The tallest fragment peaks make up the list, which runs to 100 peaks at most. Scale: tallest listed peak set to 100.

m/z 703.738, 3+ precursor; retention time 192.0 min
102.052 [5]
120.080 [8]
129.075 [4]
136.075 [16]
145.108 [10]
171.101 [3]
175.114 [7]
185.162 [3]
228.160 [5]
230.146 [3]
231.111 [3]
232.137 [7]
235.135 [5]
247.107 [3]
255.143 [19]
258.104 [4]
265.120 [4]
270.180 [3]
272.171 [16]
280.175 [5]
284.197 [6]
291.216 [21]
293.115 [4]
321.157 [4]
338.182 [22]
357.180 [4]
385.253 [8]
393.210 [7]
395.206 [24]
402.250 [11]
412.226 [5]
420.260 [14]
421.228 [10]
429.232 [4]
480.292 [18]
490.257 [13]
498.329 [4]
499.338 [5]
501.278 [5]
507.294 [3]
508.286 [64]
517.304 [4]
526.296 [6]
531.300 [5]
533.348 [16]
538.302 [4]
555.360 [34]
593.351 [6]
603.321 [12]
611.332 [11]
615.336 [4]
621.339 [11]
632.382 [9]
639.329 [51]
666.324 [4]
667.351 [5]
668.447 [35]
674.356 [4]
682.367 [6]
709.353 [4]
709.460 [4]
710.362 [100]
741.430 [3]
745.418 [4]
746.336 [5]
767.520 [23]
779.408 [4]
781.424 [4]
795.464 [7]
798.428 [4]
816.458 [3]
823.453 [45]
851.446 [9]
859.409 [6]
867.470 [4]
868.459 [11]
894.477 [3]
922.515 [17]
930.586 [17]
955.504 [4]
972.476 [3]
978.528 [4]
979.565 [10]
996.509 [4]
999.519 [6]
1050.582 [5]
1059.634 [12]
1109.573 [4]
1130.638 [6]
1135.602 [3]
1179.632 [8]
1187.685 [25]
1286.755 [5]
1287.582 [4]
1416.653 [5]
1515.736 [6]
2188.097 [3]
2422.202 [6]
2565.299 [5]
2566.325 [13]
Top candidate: (itraq4)-SYLMAIVGAEYVLGLLPR (99%)
Modifications: an iTRAQ 4-plex tag on the N-terminus; Elemental formula: C96[13C]3H161N22[15N]O25S; Backbone bonds with an ion: 15 of 17; Protein match: Ubiquinone biosynthesis O-methyltransferase (ubiG, A0A2W1KGJ6); Residues: 157-174; Taxon: Acidithiobacillus ferrooxidans; Residues the ladder does not order: G14-L15, P17-R18
Fragment matches: 136.075 (imm. Y), 145.108 (cleaved tag), 232.137 (b1), 255.143 (y2-17), 265.120 (internal EY-28), 270.180 (internal IVG), 272.171 (y2), 284.197 (internal AIV), 293.115 (internal EY), 357.180 (internal VGAE), 385.253 (y3), 395.206 (b2), 480.292 (a3), 508.286 (b3), 555.360 (y5), 611.332 (a4), 639.329 (b4), 668.447 (y6), 710.362 (b5), 767.520 (y7), 823.453 (b6), 922.515 (b7), 930.586 (y8), 1050.582 (b9), 1059.634 (y9), 1130.638 (y10), 1179.632 (b10), 1187.685 (y11), 1286.755 (y12)

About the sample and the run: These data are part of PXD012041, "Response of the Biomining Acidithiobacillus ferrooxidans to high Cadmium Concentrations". Organism: Acidithiobacillus ferrooxidans ATCC 53993. Protease for the digest: trypsin. Source instrument: TripleTOF 5600.